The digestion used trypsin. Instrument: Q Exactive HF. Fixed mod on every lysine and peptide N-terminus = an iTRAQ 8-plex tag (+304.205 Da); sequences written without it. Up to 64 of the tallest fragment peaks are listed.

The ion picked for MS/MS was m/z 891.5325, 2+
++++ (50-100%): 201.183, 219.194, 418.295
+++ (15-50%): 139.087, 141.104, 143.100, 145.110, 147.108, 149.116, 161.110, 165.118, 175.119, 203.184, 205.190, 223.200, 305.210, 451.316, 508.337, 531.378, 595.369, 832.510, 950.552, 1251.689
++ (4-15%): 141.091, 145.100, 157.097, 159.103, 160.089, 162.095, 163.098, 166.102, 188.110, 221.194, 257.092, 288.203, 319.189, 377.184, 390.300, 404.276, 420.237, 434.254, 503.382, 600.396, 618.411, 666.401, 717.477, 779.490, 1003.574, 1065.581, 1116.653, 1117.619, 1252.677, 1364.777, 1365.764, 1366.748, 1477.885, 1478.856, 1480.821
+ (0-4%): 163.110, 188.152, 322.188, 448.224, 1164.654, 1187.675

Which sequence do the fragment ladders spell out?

In neutral form, the 2+ precursor at m/z 891.5325 has a mass of 1781.050 Da.

Take water plus a proton (19.018) as the start and read the y series from the C-terminus:
y1 451.316: +432.298 = K(+304.21)
y2 508.337: +57.021 = G
y3 595.369: +87.032 = S
y4 666.401: +71.032 = A
y5 779.490: +113.089 = L/I
y7 950.552: +171.062 = a gap, perhaps G + N
y8 1065.581: +115.029 = D
y9 1164.654: +99.073 = V
y10 1251.689: +87.035 = S
Remainder from the last y ion to MH+: 530.37 = possibly L/I + L/I, after taking off the terminal +304.21

Reading from the N-terminal end, the b series starts at a proton (1.007):
b1 418.295: +417.288 = L/I with the terminal +304.21
b2 531.378: +113.083 = L/I
b3 618.411: +87.033 = S
b4 717.477: +99.066 = V
b5 832.510: +115.033 = D
b7 1003.574: +171.064 = a gap, perhaps G + N
b8 1116.653: +113.079 = L/I

What the steps support is LLSVD[gap 171.064]LASGK; they leave the rest open. L = Leu or Ile.

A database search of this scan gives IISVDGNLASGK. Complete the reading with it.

171.064 = GN (calculated 171.064)
Calculated mass 1781.051 Da; observed 1781.050 Da.

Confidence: confident
Fragment annotation: whole tag 305.210, a1 390.300, b1 418.295, y1 451.316, a2 503.382, y2 508.337, b2 531.378, y3 595.369, b3-H2O 600.396, b3 618.411, y4 666.401, b4 717.477, y5 779.490, b5 832.510, y7 950.552, b7 1003.574, y8 1065.581, b8 1116.653, y9 1164.654, y10 1251.689